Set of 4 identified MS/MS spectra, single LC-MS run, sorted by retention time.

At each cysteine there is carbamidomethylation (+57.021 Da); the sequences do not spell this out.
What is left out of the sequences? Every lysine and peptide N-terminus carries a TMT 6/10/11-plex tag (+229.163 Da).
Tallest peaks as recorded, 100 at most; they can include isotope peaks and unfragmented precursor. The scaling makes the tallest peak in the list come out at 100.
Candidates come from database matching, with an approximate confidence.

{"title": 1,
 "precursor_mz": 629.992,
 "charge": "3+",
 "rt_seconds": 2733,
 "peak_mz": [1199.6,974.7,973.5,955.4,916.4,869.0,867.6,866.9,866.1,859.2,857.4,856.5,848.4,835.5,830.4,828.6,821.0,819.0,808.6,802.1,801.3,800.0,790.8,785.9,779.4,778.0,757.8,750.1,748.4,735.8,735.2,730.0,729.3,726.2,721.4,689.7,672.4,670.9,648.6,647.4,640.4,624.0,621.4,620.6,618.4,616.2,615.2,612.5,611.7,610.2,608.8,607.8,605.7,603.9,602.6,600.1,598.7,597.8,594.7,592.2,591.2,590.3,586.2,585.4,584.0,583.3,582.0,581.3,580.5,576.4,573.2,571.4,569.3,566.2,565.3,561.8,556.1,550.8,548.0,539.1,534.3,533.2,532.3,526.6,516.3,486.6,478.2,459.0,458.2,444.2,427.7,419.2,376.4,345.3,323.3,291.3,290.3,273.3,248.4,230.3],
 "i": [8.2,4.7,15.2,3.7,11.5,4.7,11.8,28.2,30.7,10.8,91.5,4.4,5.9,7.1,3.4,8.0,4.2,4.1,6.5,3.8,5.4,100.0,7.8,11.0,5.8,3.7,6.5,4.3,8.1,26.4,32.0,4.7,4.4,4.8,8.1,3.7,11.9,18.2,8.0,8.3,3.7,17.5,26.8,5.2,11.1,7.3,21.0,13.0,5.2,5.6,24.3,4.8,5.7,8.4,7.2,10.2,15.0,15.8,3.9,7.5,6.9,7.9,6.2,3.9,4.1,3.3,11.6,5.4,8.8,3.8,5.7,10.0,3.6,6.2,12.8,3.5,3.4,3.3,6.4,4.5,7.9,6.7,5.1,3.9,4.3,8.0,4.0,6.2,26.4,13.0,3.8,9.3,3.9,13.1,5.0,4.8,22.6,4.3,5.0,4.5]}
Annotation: 290.3 y2, 419.2 y3, 647.4 y5, 748.4 y6, 916.4 y8, 973.5 y9, 1199.6 y11, 600.1 y11 2+, 779.4 y14 2+, 533.2 b3, 345.3 b4 2+, 458.2 b6 2+, 621.4 b10 2+, 670.9 b11 2+, 735.2 b12 2+, 800.0 b13 2+, 857.4 b14 2+, 672.4 b4-NH3, 612.5 b10-H2O 2+, 624.0 precursor-H2O 3+
Best candidate: TTTRPEGPATVEEDR
Assignment confidence: 99%
Measured neutral mass: 1886.954 Da | Stretches of unproven order: P5-E6, P8-A9

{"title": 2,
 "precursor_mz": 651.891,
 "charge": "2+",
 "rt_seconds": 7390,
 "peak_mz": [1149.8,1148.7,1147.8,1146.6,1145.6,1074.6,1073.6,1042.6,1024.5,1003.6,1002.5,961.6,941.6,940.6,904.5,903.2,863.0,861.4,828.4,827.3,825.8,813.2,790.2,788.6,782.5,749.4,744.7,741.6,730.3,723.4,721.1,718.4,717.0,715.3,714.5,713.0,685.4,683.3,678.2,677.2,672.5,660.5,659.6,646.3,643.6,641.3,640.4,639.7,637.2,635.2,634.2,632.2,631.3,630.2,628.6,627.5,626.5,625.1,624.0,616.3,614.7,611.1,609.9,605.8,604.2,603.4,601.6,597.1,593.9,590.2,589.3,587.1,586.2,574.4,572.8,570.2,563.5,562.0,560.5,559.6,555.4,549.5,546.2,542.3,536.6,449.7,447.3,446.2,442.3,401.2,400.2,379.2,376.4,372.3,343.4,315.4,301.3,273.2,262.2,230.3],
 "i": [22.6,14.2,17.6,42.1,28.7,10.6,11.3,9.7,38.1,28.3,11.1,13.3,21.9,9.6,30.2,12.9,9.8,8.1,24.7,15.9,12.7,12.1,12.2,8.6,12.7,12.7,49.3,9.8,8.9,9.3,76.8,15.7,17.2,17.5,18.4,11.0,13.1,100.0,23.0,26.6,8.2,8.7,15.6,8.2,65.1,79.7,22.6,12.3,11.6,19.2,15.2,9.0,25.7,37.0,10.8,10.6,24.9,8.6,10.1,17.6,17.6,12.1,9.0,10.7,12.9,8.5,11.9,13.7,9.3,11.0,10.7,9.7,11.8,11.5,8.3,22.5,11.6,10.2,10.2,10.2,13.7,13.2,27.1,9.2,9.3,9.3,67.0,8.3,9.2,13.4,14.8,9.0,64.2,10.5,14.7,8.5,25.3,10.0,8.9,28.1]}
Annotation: 262.2 y2, 589.3 y5, 1002.5 y8, 301.3 b1, 400.2 b2, 586.2 b3, 714.5 b4, 940.6 b6, 273.2 a1, 372.3 a2
Best candidate: AVWQLLTSR
Assignment confidence: 90%
Measured neutral mass: 1301.767 Da | Stretches of unproven order: S8-R9

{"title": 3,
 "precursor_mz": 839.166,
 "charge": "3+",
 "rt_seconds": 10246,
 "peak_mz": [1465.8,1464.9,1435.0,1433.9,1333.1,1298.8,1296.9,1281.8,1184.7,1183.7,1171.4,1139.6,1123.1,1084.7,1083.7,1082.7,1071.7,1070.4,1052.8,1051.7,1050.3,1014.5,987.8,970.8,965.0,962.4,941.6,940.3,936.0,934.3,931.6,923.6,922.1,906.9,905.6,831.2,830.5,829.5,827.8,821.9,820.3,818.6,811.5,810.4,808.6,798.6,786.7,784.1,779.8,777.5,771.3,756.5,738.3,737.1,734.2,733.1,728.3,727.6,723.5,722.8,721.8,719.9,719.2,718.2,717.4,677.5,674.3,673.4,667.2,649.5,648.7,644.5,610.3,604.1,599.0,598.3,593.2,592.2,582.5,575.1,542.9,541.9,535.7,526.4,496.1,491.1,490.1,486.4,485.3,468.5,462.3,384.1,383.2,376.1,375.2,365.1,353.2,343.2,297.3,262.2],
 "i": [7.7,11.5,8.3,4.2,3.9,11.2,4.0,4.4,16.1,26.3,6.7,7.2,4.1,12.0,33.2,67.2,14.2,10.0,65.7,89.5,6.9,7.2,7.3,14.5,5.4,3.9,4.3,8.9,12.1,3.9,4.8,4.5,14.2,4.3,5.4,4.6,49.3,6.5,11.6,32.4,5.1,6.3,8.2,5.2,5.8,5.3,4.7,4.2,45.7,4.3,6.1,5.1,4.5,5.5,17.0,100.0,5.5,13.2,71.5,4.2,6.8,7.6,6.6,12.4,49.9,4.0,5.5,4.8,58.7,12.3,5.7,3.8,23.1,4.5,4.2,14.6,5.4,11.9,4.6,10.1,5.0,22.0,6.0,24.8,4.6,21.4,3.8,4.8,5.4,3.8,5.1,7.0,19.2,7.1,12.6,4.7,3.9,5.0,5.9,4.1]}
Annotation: 262.2 y2, 375.2 y3, 673.4 y6, 1082.7 y10, 541.9 y10 2+, 1183.7 y11, 592.2 y11 2+, 1296.9 y12, 1464.9 y14, 733.1 y14 2+, 485.3 b3, 598.3 b4, 923.6 b7, 491.1 b8 2+, 526.4 b9 2+, 575.1 b10 2+, 610.3 b11 2+, 667.2 b12 2+, 1433.9 b13, 717.4 b13 2+, 922.1 b17 2+, 677.5 b5-H2O, 905.6 b7-H2O, 1051.7 b9 or y21 2+, 1083.7 y10 M+1, 1184.7 y11 M+1, 1465.8 y14 M+1
Best candidate: LAALPDLGAPAITPAQLNALLSR
Assignment confidence: 99%
Measured neutral mass: 2514.476 Da | Stretches of unproven order: L1-A3, P5-L7, P14-L17, N18-L20, S22-R23

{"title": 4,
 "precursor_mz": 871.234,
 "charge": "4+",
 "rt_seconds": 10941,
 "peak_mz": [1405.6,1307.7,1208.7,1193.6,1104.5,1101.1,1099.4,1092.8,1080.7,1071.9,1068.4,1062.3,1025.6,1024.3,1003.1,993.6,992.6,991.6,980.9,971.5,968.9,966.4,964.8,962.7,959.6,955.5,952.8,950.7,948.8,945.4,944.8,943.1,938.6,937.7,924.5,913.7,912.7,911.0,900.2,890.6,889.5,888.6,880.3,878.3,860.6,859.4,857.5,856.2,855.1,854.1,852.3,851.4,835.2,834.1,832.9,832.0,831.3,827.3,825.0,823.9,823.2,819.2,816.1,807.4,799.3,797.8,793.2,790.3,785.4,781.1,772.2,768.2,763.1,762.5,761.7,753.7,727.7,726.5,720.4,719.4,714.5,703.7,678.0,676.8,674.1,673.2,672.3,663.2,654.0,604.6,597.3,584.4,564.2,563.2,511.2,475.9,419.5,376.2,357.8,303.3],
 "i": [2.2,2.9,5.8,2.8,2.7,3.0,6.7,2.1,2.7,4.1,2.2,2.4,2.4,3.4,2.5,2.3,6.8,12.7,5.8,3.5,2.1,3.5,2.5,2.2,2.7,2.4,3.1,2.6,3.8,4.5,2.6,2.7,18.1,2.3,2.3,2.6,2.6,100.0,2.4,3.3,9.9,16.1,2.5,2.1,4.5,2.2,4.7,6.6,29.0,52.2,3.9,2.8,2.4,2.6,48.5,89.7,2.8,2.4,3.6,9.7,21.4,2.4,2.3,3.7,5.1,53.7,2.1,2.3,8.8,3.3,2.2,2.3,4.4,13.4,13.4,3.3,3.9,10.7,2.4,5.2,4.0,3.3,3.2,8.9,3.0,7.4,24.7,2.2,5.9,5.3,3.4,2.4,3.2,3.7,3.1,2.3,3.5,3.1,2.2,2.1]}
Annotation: 672.3 y6, 785.4 y7, 832.0 y17 2+, 888.6 y18 2+, 676.8 b11 2+, 726.5 b12 2+, 761.7 b13 2+, 797.8 b14 2+, 854.1 b15 2+, 823.2 y17-H2O 2+ or y17-NH3 2+, 673.2 y6 M+1
Best candidate: SPTAQPALDELVAALLPPAPSAANTAIPSLAER
Assignment confidence: 90%
Measured neutral mass: 3480.907 Da | Stretches of unproven order: S1-L11, P17-A26, P28-R33

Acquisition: Taxon: Paratrimastix pyriformis. Sample details: material: cells; tmt channels: differential centrifugation subcellular fractions (LOPIT). The proteins were cleaved with trypsin. The measurements used Orbitrap Fusion as the mass spectrometer and CID for fragmentation. Fragment tolerance: 0.5 m/z.